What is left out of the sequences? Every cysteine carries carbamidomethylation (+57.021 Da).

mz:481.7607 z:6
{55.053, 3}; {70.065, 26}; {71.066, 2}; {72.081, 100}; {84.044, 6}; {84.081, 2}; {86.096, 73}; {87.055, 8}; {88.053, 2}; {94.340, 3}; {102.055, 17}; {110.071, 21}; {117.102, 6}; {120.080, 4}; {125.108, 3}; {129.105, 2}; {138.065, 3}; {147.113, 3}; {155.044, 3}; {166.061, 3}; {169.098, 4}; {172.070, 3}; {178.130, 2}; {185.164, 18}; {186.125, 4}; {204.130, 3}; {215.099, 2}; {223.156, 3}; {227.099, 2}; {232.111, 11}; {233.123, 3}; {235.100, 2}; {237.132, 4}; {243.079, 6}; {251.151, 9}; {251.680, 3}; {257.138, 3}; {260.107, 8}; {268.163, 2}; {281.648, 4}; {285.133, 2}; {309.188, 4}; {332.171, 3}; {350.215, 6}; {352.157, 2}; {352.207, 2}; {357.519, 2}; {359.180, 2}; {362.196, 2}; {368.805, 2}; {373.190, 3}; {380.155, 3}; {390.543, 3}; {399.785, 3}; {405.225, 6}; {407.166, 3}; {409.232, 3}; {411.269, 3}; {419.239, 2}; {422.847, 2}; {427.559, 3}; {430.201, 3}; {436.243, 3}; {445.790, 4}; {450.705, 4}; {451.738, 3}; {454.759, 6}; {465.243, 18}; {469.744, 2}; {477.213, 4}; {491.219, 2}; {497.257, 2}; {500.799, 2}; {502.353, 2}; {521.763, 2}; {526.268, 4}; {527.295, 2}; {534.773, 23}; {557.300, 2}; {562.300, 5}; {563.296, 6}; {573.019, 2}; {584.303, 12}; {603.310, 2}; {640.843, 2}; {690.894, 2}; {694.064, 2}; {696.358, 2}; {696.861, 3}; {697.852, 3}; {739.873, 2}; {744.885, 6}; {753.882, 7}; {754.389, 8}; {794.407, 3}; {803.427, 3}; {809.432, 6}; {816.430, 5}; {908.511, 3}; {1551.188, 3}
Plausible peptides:
- LHVDPEN(deam)FRLLGNVLVCVLAHHFGK (prob. 70%)
- LHVDPENFRLLGN(deam)VLVCVLAHHFGK (prob. 15%)
Same sequence; the site is what is uncertain.
Assignments for the first candidate: {"70.065": "imm P", "72.081": "imm V", "84.044": "imm E-H2O", "84.081": "imm K-NH3", "86.096": "imm L/I", "87.055": "imm N", "102.055": "imm E", "110.071": "imm H", "120.080": "imm F", "147.113": "y1", "172.070": "internal GN", "223.156": "a2", "232.111": "internal VC-CO", "233.123": "b4++", "237.132": "internal HV", "251.151": "b2", "257.138": "internal HF-CO", "260.107": "internal VC", "281.648": "b5++", "285.133": "internal HF", "350.215": "b3", "373.190": "internal LVC", "405.225": "y7++", "454.759": "y8++", "465.243": "b4", "477.213": "b8++", "526.268": "y9-NH3++", "534.773": "y9++", "562.300": "b5", "584.303": "y10++", "603.310": "b10-NH3++", "640.843": "y11++", "694.064": "y18+++", "696.358": "y6", "696.861": "b12++", "744.885": "b13-H2O++", "753.882": "b13++", "754.389": "b13++ 13C", "794.407": "b14-H2O++", "803.427": "b14++", "809.432": "y7", "908.511": "y8"}

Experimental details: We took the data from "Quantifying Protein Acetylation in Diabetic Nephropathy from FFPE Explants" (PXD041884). The sample comes from Homo sapiens. The study tests whether lysine acetylation and protein abundance differ in formalin-fixed paraffin-embedded kidney explant tissue from patients with diabetic kidney disease (n=5) compared with non-diabetic donors (n=7). Total proteome and acetyl-lysine immunoprecipitated peptides were profiled. The deposited runs are group-pooled samples acquired in MS/MS mode to build the peptide identification library. Conditions of this sample: material: kidney explant tissue (formalin-fixed paraffin-embedded); clinical group: non-diabetic control. The peptides result from digestion with trypsin. For these measurements the instrument was 6550 iFunnel Q-TOF LC/MS and fragmentation was done by CID.